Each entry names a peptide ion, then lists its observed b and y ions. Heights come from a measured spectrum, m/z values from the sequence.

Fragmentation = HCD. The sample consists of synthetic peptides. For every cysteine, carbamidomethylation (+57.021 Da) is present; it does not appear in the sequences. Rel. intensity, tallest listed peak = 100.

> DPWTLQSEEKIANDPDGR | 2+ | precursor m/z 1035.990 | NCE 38
175.1190 <5> = y1+ / 213.0870 <16> = b2+ / 232.1404 <74> = y2+
399.1663 <14> = b3+ / 444.2201 <100> = y4+ / 500.2140 <13> = b4+
559.2471 <4> = y5+ / 613.2980 <4> = b5+ / 673.2900 <4> = y6+
741.3566 <3> = b6+ / 744.3271 <14> = y7+ / 857.4112 <10> = y8+
985.5061 <7> = y9+ / 1114.5487 <5> = y10+ / 1243.5913 <4> = y11+
1330.6233 <13> = y12+ / 1458.6819 <6> = y13+ / 1571.7660 <4> = y14+
1672.8137 <4> = y15+

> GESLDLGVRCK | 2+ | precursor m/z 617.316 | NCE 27
187.0713 <22> = b2+ / 274.1034 <33> = b3+ / 463.2446 <22> = y3+
480.7684 <22> = y8++ / 502.2144 <22> = b5+ / 524.2844 <100> = y9++
619.3344 <67> = y5+ / 732.4185 <44> = y6+ / 847.4454 <44> = y7+
1047.5615 <11> = y9+

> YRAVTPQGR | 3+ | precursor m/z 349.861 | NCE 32
175.1190 <20> = y1+ / 229.1295 <24> = y4++ / 232.1404 <33> = y2+
296.1661 <6> = b5++ / 320.1717 <27> = b2+ / 360.1990 <50> = y3+
391.2088 <44> = b3+ / 457.2518 <100> = y4+ / 490.2773 <47> = b4+
591.3250 <14> = b5+

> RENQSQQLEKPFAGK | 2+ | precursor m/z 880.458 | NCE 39
147.1128 <31> = y1+ / 204.1343 <59> = y2+ / 275.1714 <100> = y3+
286.1510 <15> = b2+ / 400.1939 <14> = b3+ / 422.2398 <35> = y4+
519.2925 <76> = y5+ / 528.2525 <15> = b4+ / 615.2845 <25> = b5+
647.3875 <12> = y6+ / 669.8417 <22> = b11++ / 743.3431 <39> = b6+
871.4017 <48> = b7+ / 984.4857 <22> = b8+ / 1113.5283 <100> = b9+
1241.6233 <64> = b10+

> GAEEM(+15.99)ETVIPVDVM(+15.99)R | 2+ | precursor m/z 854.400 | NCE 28
129.0659 <2> = b2+ / 175.1190 <1> = y1+ / 258.1085 <3> = b3+
322.1544 <2> = y2+ / 387.1510 <3> = b4+ / 421.2228 <5> = y3+
534.1865 <4> = b5+ / 536.2497 <6> = y4+ / 663.2290 <5> = b6+
732.3709 <100> = y6+ / 764.2767 <5> = b7+ / 863.3452 <9> = b8+
944.5234 <13> = y8+ / 976.4292 <10> = b9+ / 1045.5710 <12> = y9+
1174.6136 <8> = y10+ / 1321.6490 <3> = y11+

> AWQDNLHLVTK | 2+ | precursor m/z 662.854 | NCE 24
147.1128 <18> = y1+ / 248.1605 <58> = y2+ / 258.1237 <100> = b2+
347.2289 <27> = y3+ / 386.1823 <17> = b3+ / 460.3130 <28> = y4+
501.2092 <10> = b4+ / 534.2958 <76> = y9++ / 539.2775 <2> = b9++
589.8013 <2> = b10++ / 597.3719 <33> = y5+ / 615.2521 <4> = b5+
627.3355 <48> = y10++ / 710.4559 <13> = y6+ / 728.3362 <10> = b6+
824.4988 <25> = y7+ / 865.3951 <18> = b7+ / 939.5258 <68> = y8+
978.4792 <21> = b8+ / 1067.5844 <93> = y9+ / 1077.5476 <42> = b9+
1178.5953 <10> = b10+

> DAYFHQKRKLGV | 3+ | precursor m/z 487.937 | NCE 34
118.0863 <3> = y1+ / 175.1077 <3> = y2+ / 187.0713 <19> = b2+
350.1347 <6> = b3+ / 350.7451 <2> = y6++ / 414.7743 <8> = y7++
416.2867 <3> = y4+ / 483.3038 <98> = y8++ / 556.8380 <100> = y9++
572.3879 <6> = y5+ / 587.8094 <1> = b9++ / 638.3697 <96> = y10++
644.3515 <1> = b10++ / 672.8622 <3> = b11++ / 673.8882 <10> = y11++
700.4828 <10> = y6+ / 828.5414 <17> = y7+ / 965.6003 <4> = y8+